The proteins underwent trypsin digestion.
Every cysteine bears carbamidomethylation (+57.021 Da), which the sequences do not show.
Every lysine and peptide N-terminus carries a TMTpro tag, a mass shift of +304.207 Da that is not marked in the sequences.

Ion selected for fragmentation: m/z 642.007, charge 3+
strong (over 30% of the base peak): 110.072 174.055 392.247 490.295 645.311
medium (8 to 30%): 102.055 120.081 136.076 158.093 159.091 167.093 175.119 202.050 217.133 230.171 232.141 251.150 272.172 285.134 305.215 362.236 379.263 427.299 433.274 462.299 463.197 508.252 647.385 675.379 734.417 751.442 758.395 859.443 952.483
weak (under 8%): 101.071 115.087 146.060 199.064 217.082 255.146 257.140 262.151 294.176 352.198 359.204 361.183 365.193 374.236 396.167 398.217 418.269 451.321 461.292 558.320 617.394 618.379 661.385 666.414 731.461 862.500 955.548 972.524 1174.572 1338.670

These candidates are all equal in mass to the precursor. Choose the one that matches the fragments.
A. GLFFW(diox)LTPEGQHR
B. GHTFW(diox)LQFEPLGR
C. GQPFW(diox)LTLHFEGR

It is C, GQPFW(diox)LTLHFEGR.

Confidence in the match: good
Assignments: 101.071 (imm(Q)) | 102.055 (imm(E)) | 110.072 (imm(H)) | 120.081 (imm(F)) | 158.093 (y1-NH3) | 159.091 (imm(W)) | 175.119 (y1) | 232.141 (y2) | 251.150 (int(LH)) | 257.140 (int(HF-CO)) | 285.134 (int(HF)) | 305.215 (tag ion) | 352.198 (int(TLH)) | 361.183 (y3) | 362.236 (b1) | 398.217 (int(LHF)) | 462.299 (a2) | 463.197 (int(PFW(diox))) | 490.295 (b2) | 508.252 (y4) | 645.311 (y5) | 734.417 (b4) | 758.395 (y6) | 859.443 (y7) | 952.483 (b5) | 972.524 (y8)